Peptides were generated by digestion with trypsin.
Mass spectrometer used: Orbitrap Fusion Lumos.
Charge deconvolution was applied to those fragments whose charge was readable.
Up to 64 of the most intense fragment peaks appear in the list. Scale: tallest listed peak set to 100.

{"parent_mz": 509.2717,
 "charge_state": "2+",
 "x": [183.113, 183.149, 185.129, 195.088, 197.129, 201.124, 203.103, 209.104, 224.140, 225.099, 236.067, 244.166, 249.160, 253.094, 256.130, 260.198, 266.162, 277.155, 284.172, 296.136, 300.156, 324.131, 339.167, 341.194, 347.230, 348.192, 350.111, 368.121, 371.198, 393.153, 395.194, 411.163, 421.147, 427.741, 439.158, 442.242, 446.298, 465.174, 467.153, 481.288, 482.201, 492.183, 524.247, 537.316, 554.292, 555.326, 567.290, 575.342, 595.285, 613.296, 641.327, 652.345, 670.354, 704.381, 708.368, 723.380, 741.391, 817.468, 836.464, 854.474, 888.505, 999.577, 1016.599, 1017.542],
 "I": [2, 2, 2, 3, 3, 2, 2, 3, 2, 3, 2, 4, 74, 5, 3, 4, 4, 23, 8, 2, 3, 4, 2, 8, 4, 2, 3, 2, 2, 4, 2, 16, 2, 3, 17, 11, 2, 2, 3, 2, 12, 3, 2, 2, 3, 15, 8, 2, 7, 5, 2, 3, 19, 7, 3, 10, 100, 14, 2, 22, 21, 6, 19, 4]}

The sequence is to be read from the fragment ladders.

The precursor ion at m/z 509.2717 carries charge 2+, so its neutral mass is 1016.529 Da.

y ions: C-terminus first, starting mass water plus a proton (19.018):
y2 284.172: +265.154 = maybe H + K; order not shown
y3 341.194: +57.022 = G
y4 442.242: +101.048 = T
y5 555.326: +113.084 = L/I
y6 670.354: +115.028 = D
y7 741.391: +71.037 = A
y8 854.474: +113.083 = L/I
MH+ - last y ion: 163.06 = Y

b ions, from the N-terminus, starting at a proton (1.007):
b2 277.155: +276.148 = maybe L/I + Y; order not shown
b3 348.192: +71.037 = A

From these steps alone: YLADLTG[265.154]. L = Leu or Ile.

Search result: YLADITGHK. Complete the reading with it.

Gap 265.154 -> HK (265.154)
Calculated mass 1016.529 Da; observed 1016.529 Da.

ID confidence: firm, 99%
Assigned peaks: 741.39 (y7), 249.16 (a2), 277.16 (b2), 854.47 (y8), 670.35 (y6), 555.33 (y5), 442.24 (y4), 723.38 (y7-H2O), 284.17 (y2), 341.19 (y3), 1017.54 (precursor), 266.16 (y2-H2O), 652.35 (y6-H2O), 427.74 (y8++), 195.09 (GH internal), 300.16 (LAD internal), 371.20 (y7++), 537.32 (y5-H2O), 296.14 (TGH internal), 185.13 (LA internal), 348.19 (b3), 836.46 (y8-H2O)